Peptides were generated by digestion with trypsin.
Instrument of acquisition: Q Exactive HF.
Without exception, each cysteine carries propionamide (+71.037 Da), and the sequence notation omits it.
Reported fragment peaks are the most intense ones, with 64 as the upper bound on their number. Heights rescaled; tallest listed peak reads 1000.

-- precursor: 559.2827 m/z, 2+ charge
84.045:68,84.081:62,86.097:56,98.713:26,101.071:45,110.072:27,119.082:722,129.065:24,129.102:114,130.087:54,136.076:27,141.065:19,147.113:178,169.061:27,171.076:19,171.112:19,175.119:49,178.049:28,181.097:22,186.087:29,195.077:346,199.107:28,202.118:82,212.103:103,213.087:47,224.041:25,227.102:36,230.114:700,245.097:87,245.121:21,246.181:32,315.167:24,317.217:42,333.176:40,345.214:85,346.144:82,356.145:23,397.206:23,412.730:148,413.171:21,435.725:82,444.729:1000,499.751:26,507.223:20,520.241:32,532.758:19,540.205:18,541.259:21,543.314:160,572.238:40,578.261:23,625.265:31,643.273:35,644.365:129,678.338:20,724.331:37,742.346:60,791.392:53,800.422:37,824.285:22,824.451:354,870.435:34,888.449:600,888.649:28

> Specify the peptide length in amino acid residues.
Residue count: 10.

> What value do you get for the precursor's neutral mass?
Mass (neutral) 1116.551 Da, computed as (m/z − 1.00728) × 2.

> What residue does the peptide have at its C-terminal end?
K, lysine.

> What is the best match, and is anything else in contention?
TQPM(ox)TPEAVK 0.99

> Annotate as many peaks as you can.
147.113 [y1], 246.181 [y2], 317.217 [y3], 543.314 [y5], 644.365 [y6], 791.392 [y7], 888.449 [y8], 444.729 [y8^2], 230.114 [b2], 129.102 [y1-H2O], 130.087 [y1-NH3], 824.451 [y8-CH4SO], 870.435 [y8-H2O], 412.730 [y8-CH4SO^2], 435.725 [y8-H2O^2], 499.751 [y9-H2O^2], 212.103 [b2-H2O], 213.087 [b2-NH3], 202.118 [a2], 171.112 [internal AV], 181.097 [internal TP-H2O], 199.107 [internal TP], 227.102 [internal PE], 245.097 [internal PM(ox)], 346.144 [internal PM(ox)T], 397.206 [internal PEAV], 572.238 [internal PM(ox)TPE], 643.273 [internal PM(ox)TPEA], 84.045 [imm E-H2O], 84.081 [imm K-NH3], 101.071 [imm Q]

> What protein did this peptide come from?
Peroxisomal multifunctional enzyme type 2 (HSD17B4, A0AAA9TEQ9), residues 261 to 270 (other genes whose proteins hold it: 1).

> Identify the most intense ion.
Assignment for m/z 444.729: y8^2, i.e. the last 8 residues (PMTPEAVK), charge 2+.